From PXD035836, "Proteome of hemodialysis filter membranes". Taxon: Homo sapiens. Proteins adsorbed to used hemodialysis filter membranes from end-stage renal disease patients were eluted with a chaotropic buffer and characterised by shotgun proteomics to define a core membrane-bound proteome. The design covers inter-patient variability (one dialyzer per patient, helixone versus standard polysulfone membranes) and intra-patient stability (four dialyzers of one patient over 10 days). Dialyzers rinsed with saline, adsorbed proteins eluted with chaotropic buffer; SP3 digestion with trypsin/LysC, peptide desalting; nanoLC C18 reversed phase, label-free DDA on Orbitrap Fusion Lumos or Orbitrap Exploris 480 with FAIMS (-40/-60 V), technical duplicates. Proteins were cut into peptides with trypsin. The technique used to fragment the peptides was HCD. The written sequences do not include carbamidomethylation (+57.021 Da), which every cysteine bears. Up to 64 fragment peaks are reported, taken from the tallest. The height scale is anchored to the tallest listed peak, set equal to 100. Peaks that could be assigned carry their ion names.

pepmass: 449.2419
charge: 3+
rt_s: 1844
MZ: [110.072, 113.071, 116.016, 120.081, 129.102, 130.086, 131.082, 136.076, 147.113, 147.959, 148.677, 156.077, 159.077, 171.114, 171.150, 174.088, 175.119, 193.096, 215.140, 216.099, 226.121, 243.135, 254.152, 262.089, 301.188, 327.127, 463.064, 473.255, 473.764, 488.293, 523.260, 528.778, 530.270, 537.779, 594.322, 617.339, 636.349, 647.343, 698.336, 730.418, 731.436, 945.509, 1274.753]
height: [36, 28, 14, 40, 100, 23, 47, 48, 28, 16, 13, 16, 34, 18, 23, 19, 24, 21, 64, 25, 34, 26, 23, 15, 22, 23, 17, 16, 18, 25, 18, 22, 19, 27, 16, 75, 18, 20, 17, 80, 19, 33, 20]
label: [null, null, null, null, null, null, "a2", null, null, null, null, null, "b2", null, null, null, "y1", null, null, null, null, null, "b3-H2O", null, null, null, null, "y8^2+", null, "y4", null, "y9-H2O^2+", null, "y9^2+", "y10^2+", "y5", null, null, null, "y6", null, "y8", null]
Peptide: GTLESQLEANKR
Match confidence: 99%
Mods: none | Molecular formula: C55H96N18O21 | Matched intensity: 34% | Bonds covered: 7 of 11 | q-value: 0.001 | From protein: Spectrin alpha chain, erythrocytic 1 (SPTA1, P02549) | Observed mass: 1344.704 Da | Residues the ladder does not order: G1-T2, S5-Q6, A9-K11